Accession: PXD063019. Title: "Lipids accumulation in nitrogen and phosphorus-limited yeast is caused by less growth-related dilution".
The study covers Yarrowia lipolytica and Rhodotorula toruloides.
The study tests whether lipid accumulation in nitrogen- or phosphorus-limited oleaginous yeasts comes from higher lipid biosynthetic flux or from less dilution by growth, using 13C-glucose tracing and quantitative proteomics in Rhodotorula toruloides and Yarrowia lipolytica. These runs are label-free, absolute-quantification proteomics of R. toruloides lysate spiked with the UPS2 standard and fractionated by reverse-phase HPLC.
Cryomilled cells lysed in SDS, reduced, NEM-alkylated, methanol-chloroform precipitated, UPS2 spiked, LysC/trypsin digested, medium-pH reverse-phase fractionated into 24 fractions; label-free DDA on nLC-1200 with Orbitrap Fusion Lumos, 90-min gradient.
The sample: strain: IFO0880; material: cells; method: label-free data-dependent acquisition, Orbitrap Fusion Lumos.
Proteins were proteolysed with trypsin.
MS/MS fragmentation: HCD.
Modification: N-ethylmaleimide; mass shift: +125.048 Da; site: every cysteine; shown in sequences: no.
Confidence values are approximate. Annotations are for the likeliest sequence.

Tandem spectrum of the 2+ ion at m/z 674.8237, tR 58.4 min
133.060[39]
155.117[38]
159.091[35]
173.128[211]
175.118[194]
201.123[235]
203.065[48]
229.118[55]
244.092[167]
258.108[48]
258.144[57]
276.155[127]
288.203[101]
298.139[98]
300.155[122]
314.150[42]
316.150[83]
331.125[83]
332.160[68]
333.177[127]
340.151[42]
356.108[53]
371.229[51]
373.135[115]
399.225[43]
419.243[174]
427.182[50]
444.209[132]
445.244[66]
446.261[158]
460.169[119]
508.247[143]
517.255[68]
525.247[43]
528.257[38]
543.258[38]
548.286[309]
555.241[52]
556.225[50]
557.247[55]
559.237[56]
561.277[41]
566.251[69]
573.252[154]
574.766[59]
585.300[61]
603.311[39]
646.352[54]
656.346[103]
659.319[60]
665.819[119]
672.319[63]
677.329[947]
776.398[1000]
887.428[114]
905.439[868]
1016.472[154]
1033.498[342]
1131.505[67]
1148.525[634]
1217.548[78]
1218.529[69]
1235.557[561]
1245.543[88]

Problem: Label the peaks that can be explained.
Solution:
175.118	y1
288.203	y2
419.243	y3
548.286	y4
677.329	y5
776.398	y6
905.439	y7
1033.498	y8
517.255	y8++
1148.525	y9
574.766	y9++
1235.557	y10
201.123	b2
316.150	b3
444.209	b4
573.252	b5
672.319	b6
659.319	y5-H2O
887.428	y7-H2O
1016.472	y8-NH3
508.247	y8-H2O++
1131.505	y9-NH3
566.251	y9-NH3++
1217.548	y10-H2O
1218.529	y10-NH3
298.139	b3-H2O
427.182	b4-NH3
555.241	b5-H2O
556.225	b5-NH3
173.128	a2
665.819	precursor-H2O++
203.065	internal-SD
229.118	internal-EV
244.092	internal-DQ
258.108	internal-QE
331.125	internal-SDQ
373.135	internal-DQE
460.169	internal-SDQE

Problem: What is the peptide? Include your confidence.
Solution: LSDQEVEEMIR
Conf.: 99%

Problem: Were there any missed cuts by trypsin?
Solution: There are none.